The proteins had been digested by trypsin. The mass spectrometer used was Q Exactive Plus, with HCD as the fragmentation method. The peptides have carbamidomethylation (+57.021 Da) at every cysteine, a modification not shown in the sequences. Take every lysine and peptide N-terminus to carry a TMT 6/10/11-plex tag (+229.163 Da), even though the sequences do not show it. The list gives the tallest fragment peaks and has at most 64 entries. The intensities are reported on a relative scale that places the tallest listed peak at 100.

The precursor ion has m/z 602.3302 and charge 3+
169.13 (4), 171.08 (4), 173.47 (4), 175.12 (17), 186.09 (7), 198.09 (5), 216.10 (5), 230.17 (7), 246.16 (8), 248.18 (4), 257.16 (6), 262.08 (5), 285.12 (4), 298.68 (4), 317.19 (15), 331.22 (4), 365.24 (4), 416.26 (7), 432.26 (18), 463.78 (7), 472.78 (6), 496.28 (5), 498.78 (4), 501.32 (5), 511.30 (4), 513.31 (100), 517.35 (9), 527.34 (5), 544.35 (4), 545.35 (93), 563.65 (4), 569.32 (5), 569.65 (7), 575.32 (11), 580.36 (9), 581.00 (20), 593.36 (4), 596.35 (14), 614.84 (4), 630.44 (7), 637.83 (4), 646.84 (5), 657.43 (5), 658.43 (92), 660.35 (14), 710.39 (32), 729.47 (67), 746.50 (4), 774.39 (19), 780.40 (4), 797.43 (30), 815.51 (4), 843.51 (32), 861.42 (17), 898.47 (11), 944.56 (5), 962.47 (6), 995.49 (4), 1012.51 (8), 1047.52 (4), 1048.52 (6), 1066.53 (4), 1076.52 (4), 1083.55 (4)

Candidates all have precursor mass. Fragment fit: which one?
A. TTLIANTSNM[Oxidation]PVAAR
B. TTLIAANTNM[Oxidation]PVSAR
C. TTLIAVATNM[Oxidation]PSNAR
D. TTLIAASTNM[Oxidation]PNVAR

A, namely TTLIANTSNM[Oxidation]PVAAR.

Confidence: almost certain
Marked peaks: 175.12 y1 | 246.16 y2 | 317.19 y3 | 416.26 y4 | 513.31 y5 | 257.16 y5++ | 660.35 y6 | 774.39 y7 | 861.42 y8 | 962.47 y9 | 1076.52 y10 | 331.22 b1 | 432.26 b2 | 545.35 b3 | 658.43 b4 | 729.47 b5 | 843.51 b6 | 944.56 b7 | 496.28 y5-NH3 | 596.35 y6-CH4SO | 710.39 y7-CH4SO | 797.43 y8-CH4SO | 898.47 y9-CH4SO | 1012.51 y10-CH4SO | 1083.55 y11-CH4SO | 527.34 b3-H2O | 517.35 a3 | 630.44 a4 | 815.51 a6 | 581.00 precursor-CH4SO+++ | 186.09 AN internal | 198.09 NT-H2O internal | 216.10 NT internal | 262.08 NM[Oxidation] internal | 230.17 whole tag